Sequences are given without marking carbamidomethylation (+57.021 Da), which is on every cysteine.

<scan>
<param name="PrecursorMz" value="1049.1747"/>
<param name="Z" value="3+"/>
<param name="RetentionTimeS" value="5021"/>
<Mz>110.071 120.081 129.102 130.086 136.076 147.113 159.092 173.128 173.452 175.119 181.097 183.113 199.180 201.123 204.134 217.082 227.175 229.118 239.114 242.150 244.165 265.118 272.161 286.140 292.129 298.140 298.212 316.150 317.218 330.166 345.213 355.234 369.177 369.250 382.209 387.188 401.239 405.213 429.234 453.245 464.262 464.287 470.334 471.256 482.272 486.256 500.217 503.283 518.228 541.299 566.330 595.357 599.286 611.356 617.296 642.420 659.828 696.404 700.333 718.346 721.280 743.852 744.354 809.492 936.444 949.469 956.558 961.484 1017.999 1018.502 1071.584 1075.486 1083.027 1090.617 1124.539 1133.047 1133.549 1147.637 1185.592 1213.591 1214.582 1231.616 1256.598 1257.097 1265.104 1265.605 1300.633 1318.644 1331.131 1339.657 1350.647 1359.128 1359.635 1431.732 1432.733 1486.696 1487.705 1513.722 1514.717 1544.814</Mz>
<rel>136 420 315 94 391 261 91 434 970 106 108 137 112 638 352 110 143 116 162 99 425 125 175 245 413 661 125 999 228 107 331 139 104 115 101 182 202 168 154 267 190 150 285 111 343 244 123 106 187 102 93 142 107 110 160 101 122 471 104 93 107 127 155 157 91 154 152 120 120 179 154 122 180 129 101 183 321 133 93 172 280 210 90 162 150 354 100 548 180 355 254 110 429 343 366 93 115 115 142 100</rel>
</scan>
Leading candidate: VTDLGMTYTENFNDILSCDFITIHTPK
Posterior probability: 0.90
Mods: only the fixed ones | Chemical formula: C139H213N33O46S2 | Precursor error: +7.6 ppm | Matched intensity: 63% | Bonds covered: 21 of 26 | Protein: D-3-phosphoglycerate dehydrogenase (serA, A0AA86DXH8) | Location: 182-208 | Taxon: Sulfurospirillum multivorans | Measured neutral mass: 3144.502 Da
Labelled peaks: 110.071 = imm H | 120.081 = imm F | 129.102 = y1-H2O | 130.086 = y1-NH3 | 136.076 = imm Y | 147.113 = y1 | 173.128 = a2 | 183.113 = b2-H2O | 199.180 = int. IL-CO | 201.123 = b2 | 217.082 = int. TD | 227.175 = int. IL | 229.118 = int. DL | 239.114 = int. HT | 244.165 = y2 | 265.118 = int. TY | 286.140 = int. DLG | 298.140 = b3-H2O | 316.150 = b3 | 330.166 = int. TDL | 345.213 = y3 | 387.188 = int. TDLG | 401.239 = a4 | 429.234 = b4 | 453.245 = int. TIHT | 464.262 = y4-H2O | 482.272 = y4 | 486.256 = b5 | 595.357 = y5 | 599.286 = b6-H2O | 617.296 = b6 | 659.828 = y11 2+ | 696.404 = y6 | 700.333 = b7-H2O | 718.346 = b7 | 809.492 = y7 | 956.558 = y8 | 1017.999 = y17 2+ | 1018.502 = y17 2+ iso1 | 1071.584 = y9 | 1124.539 = y19-NH3 2+ | 1133.047 = y19 2+ | 1133.549 = y19 2+ iso1 | 1214.582 = y20 2+ | 1231.616 = y10 | 1256.598 = y21-NH3 2+ | 1257.097 = y21-NH3 2+ iso1 | 1265.104 = y21 2+ | 1265.605 = y21 2+ iso1 | 1300.633 = y11-H2O | 1318.644 = y11 | 1359.128 = y23 2+ | 1431.732 = y12 | 1432.733 = y12 iso1 | 1514.717 = y26-H2O 2+ | 1544.814 = y13
Probably co-isolated: SIAAGALYHSDVWDFFIGK, 2+, precursor 1049.03. Ions: 204.134 = y2 | 272.161 = b3 | 317.218 = y3 | 464.287 = y4 | 471.256 = b6 | 611.356 = y5 | 1185.592 = b12 | 1213.591 = y10 | 1350.647 = y11 | 1486.696 = b14

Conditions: Organisms in this study: Sulfurospirillum multivorans and Sulfurospirillum cavolei NBRC 109482. Experimental condition: material: cells; extract: crude extract, short SDS gel cleanup. Enzyme: trypsin. Which instrument and fragmentation? Orbitrap Fusion and HCD.